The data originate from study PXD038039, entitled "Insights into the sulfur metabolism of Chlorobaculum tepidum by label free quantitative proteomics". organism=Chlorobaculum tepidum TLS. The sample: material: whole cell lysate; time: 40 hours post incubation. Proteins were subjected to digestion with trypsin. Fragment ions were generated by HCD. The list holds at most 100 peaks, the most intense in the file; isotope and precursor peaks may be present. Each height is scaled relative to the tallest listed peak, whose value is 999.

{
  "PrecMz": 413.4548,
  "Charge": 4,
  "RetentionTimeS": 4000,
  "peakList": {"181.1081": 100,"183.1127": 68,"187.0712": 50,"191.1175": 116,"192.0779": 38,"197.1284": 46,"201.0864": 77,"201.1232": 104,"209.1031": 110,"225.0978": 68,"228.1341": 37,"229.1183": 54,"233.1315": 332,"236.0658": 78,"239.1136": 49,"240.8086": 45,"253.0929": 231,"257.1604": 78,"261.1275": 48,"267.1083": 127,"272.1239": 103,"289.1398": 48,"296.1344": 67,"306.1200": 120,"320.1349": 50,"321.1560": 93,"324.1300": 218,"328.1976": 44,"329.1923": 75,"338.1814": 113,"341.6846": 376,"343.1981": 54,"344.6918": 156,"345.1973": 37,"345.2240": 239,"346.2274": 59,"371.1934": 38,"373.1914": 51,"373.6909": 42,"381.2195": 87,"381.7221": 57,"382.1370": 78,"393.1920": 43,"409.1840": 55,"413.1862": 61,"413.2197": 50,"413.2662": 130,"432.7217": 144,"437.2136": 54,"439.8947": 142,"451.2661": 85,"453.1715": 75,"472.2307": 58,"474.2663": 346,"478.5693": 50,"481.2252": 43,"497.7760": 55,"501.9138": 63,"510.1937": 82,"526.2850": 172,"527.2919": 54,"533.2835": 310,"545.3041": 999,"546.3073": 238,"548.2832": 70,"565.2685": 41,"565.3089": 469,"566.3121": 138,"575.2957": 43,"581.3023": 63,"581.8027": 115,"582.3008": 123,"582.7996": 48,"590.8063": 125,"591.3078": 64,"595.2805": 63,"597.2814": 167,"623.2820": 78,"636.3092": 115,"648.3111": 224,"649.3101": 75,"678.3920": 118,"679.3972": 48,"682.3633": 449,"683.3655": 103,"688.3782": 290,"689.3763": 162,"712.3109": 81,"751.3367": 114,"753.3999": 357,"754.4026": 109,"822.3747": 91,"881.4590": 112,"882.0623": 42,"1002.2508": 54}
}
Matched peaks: y(3) 345.2240 | y(4) 474.2663 | y(5) 545.3041 | y(6) 682.3633 | y(6)(2+) 341.6846 | y(7) 753.3999 | y(8) 881.4590 | y(9)(2+) 497.7760 | y(10)(2+) 526.2850 | y(11)(2+) 590.8063 | y(12)(3+) 439.8947 | y(14)(3+) 501.9138 | y(2)-17 257.1604 | y(3)-17 328.1976 | y(8)-17(2+) 432.7217 | y(11)-18(2+) 581.8027 | a(2) 191.1175 | int. AH-28 181.1081 | int. AD 187.0712 | int. AE 201.0864 | int. AH 209.1031 | int. DH-28 225.0978 | int. HE-28 239.1136 | int. DH 253.0929 | int. HE 267.1083 | int. AEA 272.1239 | int. ADH 324.1300 | int. AEAV 371.1934 | int. DHE 382.1370 | int. AHAE 409.1840 | int. HEGL 437.2136 | int. ADHE 453.1715 | y(3) 13C 346.2274 | y(5) 13C 546.3073 | y(11)-18(2+) 13C 582.3008 | y(11)-18(2+) 13C2 582.7996 | y(11)(2+) 13C 591.3078 | y(6) 13C 683.3655 | y(7) 13C 754.4026
Interpretation: FADHEGLQAHAEAVR (confidence 99%)
Formula: C71H107N23O23 | Error: -0.6 ppm | Bond coverage: 11 of 14 | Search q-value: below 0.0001 | From protein: Histidinol dehydrogenase (hisD, Q8KEY6) | Protein positions: 408-422 | Order not fixed by the main ion series: A2-D3, A13-R15